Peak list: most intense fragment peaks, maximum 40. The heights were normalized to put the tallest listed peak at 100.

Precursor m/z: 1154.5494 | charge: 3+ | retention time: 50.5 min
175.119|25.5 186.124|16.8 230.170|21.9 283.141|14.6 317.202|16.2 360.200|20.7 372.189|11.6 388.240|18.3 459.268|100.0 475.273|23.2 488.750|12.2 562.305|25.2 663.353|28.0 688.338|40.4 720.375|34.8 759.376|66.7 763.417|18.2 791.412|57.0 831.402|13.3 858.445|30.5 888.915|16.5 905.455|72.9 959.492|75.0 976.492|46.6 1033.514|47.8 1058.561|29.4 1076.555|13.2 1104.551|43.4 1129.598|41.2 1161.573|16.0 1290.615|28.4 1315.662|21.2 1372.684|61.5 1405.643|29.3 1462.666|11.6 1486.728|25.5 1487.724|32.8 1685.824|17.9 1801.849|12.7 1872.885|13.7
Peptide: SASSTGANAGAGEDGK[+229.1629]ADAQNGGEAVTVAGGDVGGAR
Estimated confidence: 90%
Also possible: n/a
Calculated monoisotopic mass: 3460.6254 Da
Error: +0.3 ppm
Share of listed intensity explained: 51%
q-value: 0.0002
Source protein: LD30155p (lost, Q9VN21)
Residues: 500-536
Assignments:
  175.119 y1
  230.170 whole tag
  360.200 y4
  459.268 y5
  688.338 y8
  759.376 y9
  831.402 b17++
  858.445 y10
  888.915 b18++
  959.492 y11
  1058.561 y12
  1129.598 y13
  1315.662 y15
  1372.684 y16
  1486.728 y17
  1487.724 y17 13C
  1685.824 y19

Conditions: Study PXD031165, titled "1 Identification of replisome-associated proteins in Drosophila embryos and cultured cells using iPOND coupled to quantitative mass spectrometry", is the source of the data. Taxonomy: Drosophila melanogaster. Recorded for this sample: extract: iPOND streptavidin pull-down of EdU-labelled nascent chromatin; multiplexed conditions: EdU pulse and thymidine chase replicates. Protease used: trypsin. Fragmented using HCD.